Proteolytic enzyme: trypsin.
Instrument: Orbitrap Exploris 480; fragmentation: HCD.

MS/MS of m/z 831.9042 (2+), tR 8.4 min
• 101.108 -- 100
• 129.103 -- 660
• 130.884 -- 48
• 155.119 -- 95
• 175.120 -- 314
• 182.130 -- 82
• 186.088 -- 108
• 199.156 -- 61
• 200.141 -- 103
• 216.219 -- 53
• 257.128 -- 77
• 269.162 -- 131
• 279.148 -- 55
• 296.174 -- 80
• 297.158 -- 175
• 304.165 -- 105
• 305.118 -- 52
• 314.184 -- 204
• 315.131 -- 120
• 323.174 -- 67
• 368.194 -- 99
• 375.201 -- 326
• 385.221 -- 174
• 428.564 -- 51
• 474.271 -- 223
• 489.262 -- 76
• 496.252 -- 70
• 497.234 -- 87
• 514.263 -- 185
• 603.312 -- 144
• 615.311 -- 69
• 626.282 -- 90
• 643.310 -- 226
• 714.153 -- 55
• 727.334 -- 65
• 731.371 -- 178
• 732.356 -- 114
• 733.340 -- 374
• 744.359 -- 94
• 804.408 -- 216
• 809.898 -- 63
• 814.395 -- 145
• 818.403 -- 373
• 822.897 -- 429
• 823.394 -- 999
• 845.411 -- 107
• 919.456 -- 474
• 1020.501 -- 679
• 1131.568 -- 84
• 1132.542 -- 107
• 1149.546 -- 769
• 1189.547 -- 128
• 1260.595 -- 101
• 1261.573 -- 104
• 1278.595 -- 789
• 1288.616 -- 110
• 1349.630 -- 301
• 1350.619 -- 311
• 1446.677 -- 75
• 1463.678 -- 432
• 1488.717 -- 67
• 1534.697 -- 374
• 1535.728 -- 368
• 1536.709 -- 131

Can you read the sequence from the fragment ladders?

The precursor appears at m/z 831.9042 with charge 2+; its neutral mass is 1661.794 Da.

y-ion series, C-terminus onward, starting at 19.018 (water plus a proton):
y1 175.120: +156.102 = R
y2 304.165: +129.045 = E
y3 375.201: +71.036 = A
y4 474.271: +99.070 = V
y5 603.312: +129.041 = E
y6 731.371: +128.059 = Q
y7 818.403: +87.032 = S
y8 919.456: +101.053 = T
y9 1020.501: +101.045 = T
y10 1149.546: +129.045 = E
y11 1278.595: +129.049 = E
y12 1349.630: +71.035 = A
y13 1463.678: +114.048 = N
y14 1534.697: +71.019 = A
From the final y ion to the whole peptide (MH+): 128.10 = K

The b-ion series, read from the N-terminus, with a start of 1.007 (one proton):
b2 200.141: +199.134 = a gap that may be A + K (this step gives no order)
b3 314.184: +114.043 = N
b4 385.221: +71.037 = A
b5 514.263: +129.042 = E
b6 643.310: +129.047 = E
b7 744.359: +101.049 = T
b8 845.411: +101.052 = T
b? 1189.547: +344.136 = residues left unassigned
b? 1288.616: +99.069 = V
From the last b ion to the whole peptide (MH+, less water): 356.17 = residues left unassigned

It matches KANAEETTSQEVAER, which is 1661.786 Da by calculation.

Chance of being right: 99%
Matched peaks: 823.394 -> prec-NH3(2+), 1278.595 -> y11, 1149.546 -> y10, 1020.501 -> y9, 919.456 -> y8, 1463.678 -> y13, 822.897 -> prec-H2O(2+), 1534.697 -> y14, 818.403 -> y7, 375.201 -> y3, 175.120 -> y1, 1349.630 -> y12, 643.310 -> b6, 474.271 -> y4, 314.184 -> b3, 514.263 -> b5, 731.371 -> y6, 297.158 -> b3-NH3, 385.221 -> b4, 603.312 -> y5, 1189.547 -> b11, 315.131 -> NAE internal, 1288.616 -> b12, 186.088 -> AN internal, 1132.542 -> y10-NH3, 845.411 -> b8, 304.165 -> y2, 1261.573 -> y11-NH3, 200.141 -> b2, 1260.595 -> y11-H2O, 101.108 -> a1, 368.194 -> b4-NH3, 744.359 -> b7, 626.282 -> b6-NH3, 497.234 -> b5-NH3, 182.130 -> b2-H2O, 296.174 -> b3-H2O, 257.128 -> ANA internal, 496.252 -> b5-H2O, 615.311 -> a6, 1488.717 -> b14, 727.334 -> b7-NH3